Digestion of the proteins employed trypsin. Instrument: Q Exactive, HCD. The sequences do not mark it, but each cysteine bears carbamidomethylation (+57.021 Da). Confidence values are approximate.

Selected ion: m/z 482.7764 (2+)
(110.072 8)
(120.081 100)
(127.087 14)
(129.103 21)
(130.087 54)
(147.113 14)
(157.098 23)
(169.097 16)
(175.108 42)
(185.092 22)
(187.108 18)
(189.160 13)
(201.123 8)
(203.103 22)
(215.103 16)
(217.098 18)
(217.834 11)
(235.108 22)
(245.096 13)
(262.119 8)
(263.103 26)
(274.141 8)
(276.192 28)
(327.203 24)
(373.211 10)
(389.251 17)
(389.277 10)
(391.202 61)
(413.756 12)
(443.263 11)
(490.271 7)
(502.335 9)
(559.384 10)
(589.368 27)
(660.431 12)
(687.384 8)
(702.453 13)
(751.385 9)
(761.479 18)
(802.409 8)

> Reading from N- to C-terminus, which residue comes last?
K = lysine.

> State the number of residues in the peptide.
7 residues long.

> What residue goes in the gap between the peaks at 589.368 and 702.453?
The residue matching the gap of 113.085 is leucine or isoleucine (L/I), residue mass 113.084.

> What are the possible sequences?
FDISLK[+114.0429]K
Assignment confidence: 99%

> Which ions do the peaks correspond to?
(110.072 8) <none>
(120.081 100) <imm F>
(127.087 14) <none>
(129.103 21) <y1-H2O>
(130.087 54) <y1-NH3>
(147.113 14) <y1>
(157.098 23) <none>
(169.097 16) <none>
(175.108 42) <none>
(185.092 22) <none>
(187.108 18) <none>
(189.160 13) <none>
(201.123 8) <none>
(203.103 22) <none>
(215.103 16) <none>
(217.098 18) <none>
(217.834 11) <none>
(235.108 22) <a2>
(245.096 13) <b2-H2O>
(262.119 8) <none>
(263.103 26) <b2>
(274.141 8) <none>
(276.192 28) <none>
(327.203 24) <none>
(373.211 10) <none>
(389.251 17) <y2>
(389.277 10) <none>
(391.202 61) <none>
(413.756 12) <none>
(443.263 11) <internal SLK[+114.0429]>
(490.271 7) <none>
(502.335 9) <y3>
(559.384 10) <none>
(589.368 27) <y4>
(660.431 12) <none>
(687.384 8) <none>
(702.453 13) <y5>
(751.385 9) <none>
(761.479 18) <none>
(802.409 8) <none>

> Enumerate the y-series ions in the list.
y1, y2, y3, y4 and y5.

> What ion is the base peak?
mz=120.081; ion=imm F; description=the immonium ion of phenylalanine

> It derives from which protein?
Signal peptide peptidase (HM13, Q8TCT9), residues 279 to 285.

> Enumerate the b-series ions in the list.
b2.